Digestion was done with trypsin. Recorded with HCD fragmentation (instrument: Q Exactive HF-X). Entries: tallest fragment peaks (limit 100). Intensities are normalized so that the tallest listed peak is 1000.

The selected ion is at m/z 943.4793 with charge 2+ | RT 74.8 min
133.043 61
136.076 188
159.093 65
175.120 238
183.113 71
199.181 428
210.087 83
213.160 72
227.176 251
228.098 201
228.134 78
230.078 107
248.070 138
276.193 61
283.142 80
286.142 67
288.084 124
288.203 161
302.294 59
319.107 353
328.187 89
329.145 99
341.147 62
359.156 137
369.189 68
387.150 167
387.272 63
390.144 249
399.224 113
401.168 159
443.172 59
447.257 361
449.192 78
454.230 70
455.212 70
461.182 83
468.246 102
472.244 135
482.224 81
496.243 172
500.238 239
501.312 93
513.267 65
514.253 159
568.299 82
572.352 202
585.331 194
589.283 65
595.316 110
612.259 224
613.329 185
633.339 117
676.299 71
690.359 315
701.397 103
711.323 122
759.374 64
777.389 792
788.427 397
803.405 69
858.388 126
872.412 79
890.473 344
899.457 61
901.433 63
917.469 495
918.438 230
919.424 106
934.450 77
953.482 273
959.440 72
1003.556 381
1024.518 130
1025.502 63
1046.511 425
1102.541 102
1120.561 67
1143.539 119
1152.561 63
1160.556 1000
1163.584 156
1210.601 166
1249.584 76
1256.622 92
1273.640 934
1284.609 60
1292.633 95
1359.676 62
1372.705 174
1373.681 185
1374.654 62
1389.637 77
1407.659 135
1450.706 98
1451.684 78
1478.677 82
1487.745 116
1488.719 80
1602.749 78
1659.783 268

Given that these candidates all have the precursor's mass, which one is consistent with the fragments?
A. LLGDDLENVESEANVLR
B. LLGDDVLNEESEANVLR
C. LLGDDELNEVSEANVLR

Choice B, LLGDDVLNEESEANVLR. Matches among the b and y ions: 15 for A, 18 for B and 14 for C.

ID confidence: very high
Peak annotations: 175.12 (y1); 199.18 (a2); 227.18 (b2); 286.14 (internal LGD); 288.08 (internal GDD); 288.20 (y2); 328.19 (internal DVL); 387.15 (internal GDDV); 387.27 (y3); 399.22 (b4); 401.17 (internal LGDD); 496.24 (b5-18); 501.31 (y4); 514.25 (b5); 572.35 (y5); 701.40 (y6); 788.43 (y7); 899.46 (y8-18); 917.47 (y8); 1046.51 (y9); 1143.54 (y10-17); 1160.56 (y10); 1256.62 (y11-17); 1273.64 (y11); 1372.71 (y12); 1487.75 (y13); 1602.75 (y14); 1659.78 (y15)